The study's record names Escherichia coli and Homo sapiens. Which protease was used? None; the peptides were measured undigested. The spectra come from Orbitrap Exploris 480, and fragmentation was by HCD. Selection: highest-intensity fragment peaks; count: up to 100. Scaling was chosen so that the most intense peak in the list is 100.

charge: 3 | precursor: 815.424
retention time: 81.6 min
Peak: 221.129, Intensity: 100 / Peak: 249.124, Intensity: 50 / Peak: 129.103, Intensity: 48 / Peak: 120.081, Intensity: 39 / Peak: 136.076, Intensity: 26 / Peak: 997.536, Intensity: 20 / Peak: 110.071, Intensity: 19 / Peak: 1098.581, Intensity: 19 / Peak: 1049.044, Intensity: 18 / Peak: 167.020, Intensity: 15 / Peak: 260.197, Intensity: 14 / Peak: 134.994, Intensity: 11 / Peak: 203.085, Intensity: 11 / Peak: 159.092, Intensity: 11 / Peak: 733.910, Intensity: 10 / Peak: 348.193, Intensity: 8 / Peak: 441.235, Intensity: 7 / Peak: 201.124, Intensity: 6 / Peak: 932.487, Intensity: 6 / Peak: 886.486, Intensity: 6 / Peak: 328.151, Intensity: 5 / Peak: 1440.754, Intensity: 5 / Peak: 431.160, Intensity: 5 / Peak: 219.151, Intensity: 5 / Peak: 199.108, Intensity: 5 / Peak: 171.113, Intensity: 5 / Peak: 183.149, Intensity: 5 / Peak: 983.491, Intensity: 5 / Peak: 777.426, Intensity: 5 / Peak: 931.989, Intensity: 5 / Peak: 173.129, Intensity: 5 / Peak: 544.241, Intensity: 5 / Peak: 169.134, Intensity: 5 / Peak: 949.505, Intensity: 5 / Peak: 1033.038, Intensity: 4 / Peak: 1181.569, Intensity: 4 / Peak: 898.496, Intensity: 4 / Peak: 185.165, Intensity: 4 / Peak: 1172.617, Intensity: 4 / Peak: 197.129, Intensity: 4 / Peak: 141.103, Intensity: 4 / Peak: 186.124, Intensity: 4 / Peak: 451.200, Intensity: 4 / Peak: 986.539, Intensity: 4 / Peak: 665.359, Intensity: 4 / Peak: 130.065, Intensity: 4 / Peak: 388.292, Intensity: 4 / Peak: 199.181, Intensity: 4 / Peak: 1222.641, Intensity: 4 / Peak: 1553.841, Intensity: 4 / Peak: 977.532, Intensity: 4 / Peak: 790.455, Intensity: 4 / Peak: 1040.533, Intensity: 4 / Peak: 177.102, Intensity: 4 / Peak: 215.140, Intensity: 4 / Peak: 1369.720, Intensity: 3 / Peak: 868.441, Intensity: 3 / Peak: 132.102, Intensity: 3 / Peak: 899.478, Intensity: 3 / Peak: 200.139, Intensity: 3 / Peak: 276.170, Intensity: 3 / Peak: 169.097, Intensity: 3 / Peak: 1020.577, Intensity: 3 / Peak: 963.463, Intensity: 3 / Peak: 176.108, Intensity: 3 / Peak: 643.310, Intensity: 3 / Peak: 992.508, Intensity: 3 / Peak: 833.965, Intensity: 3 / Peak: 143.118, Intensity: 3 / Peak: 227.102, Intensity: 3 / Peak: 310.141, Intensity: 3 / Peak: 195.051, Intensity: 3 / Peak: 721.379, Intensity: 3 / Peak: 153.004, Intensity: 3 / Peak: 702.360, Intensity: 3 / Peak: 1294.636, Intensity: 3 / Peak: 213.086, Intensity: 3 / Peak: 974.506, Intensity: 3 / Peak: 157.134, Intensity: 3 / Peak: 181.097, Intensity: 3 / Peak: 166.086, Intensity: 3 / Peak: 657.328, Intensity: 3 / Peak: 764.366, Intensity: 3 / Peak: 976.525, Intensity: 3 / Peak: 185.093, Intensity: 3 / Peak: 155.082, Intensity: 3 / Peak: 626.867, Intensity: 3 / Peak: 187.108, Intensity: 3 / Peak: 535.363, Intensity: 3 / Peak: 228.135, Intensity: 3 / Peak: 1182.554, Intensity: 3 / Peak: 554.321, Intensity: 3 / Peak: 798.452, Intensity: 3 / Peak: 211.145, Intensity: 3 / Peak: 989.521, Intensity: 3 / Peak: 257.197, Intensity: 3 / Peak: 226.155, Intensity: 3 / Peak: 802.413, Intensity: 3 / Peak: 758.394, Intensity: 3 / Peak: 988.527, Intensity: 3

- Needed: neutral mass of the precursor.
  Using (m/z − 1.00728) × 3, the mass is 2443.250 Da.

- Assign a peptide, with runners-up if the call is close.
  TFVCPTEIIAFSDRAEEFKKL, 99%

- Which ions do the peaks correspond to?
  221.13 → a_2
249.12 → b_2
120.08 → Imm-F
997.54 → y_17^2+
1098.58 → y_19^2+
1049.04 → y_18^2+
260.20 → y_2
203.09 → internal VC
348.19 → b_3
441.24 → internal PTEI
328.15 → internal PTE
1440.75 → y_12
431.16 → internal CPTE
199.11 → internal PT
171.11 → internal PT-CO
777.43 → y_13^2+
898.50 → y_15^2+
451.20 → b_4
388.29 → y_3
1222.64 → parent^2+
1553.84 → y_13
1040.53 → y_18-NH3^2+
1369.72 → y_11
132.10 → y_1
276.17 → internal FK
1020.58 → y_8
833.97 → y_14^2+
310.14 → internal PTE-H2O
181.10 → internal PT-H2O
535.36 → y_4
554.32 → internal PTEII
257.20 → internal KK
988.53 → y_17-H2O^2+

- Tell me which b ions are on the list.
  b2, b3 and b4.